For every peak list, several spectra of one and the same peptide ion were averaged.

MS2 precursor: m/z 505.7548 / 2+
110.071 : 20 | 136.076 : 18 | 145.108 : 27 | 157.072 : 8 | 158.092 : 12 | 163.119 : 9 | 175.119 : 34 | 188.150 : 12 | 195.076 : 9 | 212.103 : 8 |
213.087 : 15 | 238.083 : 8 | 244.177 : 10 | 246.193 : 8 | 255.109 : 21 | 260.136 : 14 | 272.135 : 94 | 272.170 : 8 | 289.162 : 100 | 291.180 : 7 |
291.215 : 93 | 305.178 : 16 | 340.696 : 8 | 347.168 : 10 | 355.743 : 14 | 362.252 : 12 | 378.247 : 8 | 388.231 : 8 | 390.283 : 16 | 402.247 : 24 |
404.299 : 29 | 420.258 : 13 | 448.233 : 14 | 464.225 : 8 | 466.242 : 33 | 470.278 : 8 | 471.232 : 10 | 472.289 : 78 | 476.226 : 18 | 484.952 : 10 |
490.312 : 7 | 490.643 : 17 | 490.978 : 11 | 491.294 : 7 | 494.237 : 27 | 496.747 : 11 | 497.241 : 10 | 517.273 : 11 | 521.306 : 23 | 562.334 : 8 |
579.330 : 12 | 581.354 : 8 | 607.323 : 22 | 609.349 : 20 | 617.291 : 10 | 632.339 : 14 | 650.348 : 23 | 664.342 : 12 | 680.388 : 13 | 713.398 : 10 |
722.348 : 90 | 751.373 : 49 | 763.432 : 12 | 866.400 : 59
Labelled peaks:
145.108 cleaved tag
158.092 y1-NH3
175.119 y1
260.136 b1
272.135 y2-NH3
289.162 y2
347.168 b2
466.242 a3
476.226 b3-H2O
494.237 b3
496.747 p-H2O²⁺
497.241 p-NH3²⁺
517.273 y4
579.330 a4
607.323 b4
664.342 y5
722.348 b5
751.373 y6
Matches:
* [iTRAQ4plex]-DSFLDNR (99%)
Modifications: an iTRAQ 4-plex tag on the N-terminus
Chemical formula: C40[13C]3H67N12[15N]O15
Monoisotopic mass: 1009.4951 Da
Share of listed intensity explained: 43%
Backbone bonds with an ion: 6 of 6

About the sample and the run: Organism: Plasmodium falciparum. MS2 fragmentation method: HCD.